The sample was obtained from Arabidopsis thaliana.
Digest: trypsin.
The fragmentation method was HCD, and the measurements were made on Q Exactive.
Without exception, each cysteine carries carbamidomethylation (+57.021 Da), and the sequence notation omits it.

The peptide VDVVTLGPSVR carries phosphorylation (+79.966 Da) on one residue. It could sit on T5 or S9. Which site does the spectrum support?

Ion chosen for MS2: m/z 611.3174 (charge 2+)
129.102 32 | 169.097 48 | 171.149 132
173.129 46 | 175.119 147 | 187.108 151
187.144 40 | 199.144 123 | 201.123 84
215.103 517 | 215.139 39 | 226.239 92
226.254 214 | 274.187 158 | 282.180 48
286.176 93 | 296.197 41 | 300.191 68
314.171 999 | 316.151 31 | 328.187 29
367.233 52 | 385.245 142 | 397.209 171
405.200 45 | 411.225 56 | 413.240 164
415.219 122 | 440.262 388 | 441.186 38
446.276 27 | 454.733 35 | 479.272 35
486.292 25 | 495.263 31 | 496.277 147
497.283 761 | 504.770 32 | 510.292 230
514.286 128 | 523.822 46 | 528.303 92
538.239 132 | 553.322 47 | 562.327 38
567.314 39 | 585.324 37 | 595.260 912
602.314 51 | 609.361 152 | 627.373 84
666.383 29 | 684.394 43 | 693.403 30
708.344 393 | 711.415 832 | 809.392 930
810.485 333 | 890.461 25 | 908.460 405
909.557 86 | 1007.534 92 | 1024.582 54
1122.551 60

S9 is the site: VDVVTLGPS(+79.97)VR. For y4 at 538.239, y5 at 595.260 and y6 at 708.344, S9 gives a match and placement on T5 gives none.

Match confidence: 0.99
Ion assignments:
171.149 → internal VV-CO
173.129 → internal VT-CO
175.119 → y1
187.108 → a2
187.144 → internal TL-CO
199.144 → internal VV
201.123 → internal VT
215.103 → b2
215.139 → internal TL
274.187 → y2
282.180 → internal VVT-H2O
286.176 → a3
300.191 → internal VVT
314.171 → b3
385.245 → a4
405.200 → y7++
413.240 → b4
415.219 → internal DVVT
440.262 → y4-H3PO4
441.186 → y3
454.733 → y8++
486.292 → a5
495.263 → y9-H2O++
496.277 → b5-H2O
497.283 → y5-H3PO4
514.286 → b5
538.239 → y4
562.327 → prec-H3PO4++
595.260 → y5
602.314 → prec-H2O++
609.361 → b6-H2O
627.373 → b6
666.383 → b7-H2O
684.394 → b7
708.344 → y6
711.415 → y7-H3PO4
809.392 → y7
810.485 → y8-H3PO4
908.460 → y8
909.557 → y9-H3PO4
1007.534 → y9
1024.582 → y10-H3PO4
1122.551 → y10